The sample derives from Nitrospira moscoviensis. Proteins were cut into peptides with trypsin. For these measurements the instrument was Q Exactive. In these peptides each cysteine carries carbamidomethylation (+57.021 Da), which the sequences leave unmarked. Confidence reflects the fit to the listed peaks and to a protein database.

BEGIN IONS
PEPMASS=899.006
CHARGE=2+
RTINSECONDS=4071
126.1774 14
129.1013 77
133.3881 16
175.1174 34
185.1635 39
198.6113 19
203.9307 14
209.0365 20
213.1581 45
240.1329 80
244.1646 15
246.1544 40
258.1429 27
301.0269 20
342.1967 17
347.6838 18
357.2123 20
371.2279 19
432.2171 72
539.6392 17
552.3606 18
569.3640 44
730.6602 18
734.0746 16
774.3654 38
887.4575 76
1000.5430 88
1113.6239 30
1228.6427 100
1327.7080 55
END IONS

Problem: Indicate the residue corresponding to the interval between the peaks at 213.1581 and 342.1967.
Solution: The separation is 129.0386, consistent with glutamate (E) at residue mass 129.0426.

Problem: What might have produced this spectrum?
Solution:
  VLEKVDILIINDGEAR (confident)

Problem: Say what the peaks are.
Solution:
y1: 175.1174
y2: 246.1544
y4: 432.2171
y7: 774.3654
y8: 887.4575
y9: 1000.5430
y10: 1113.6239
y11: 1228.6427
y12: 1327.7080
b2: 213.1581
b3: 342.1967
b5: 569.3640
a2: 185.1635
int(EK-H2O): 240.1329
int(EK): 258.1429
int(EKV): 357.2123
int(LEK): 371.2279

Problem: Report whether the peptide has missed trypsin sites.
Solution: 1; cleavage was missed after K4.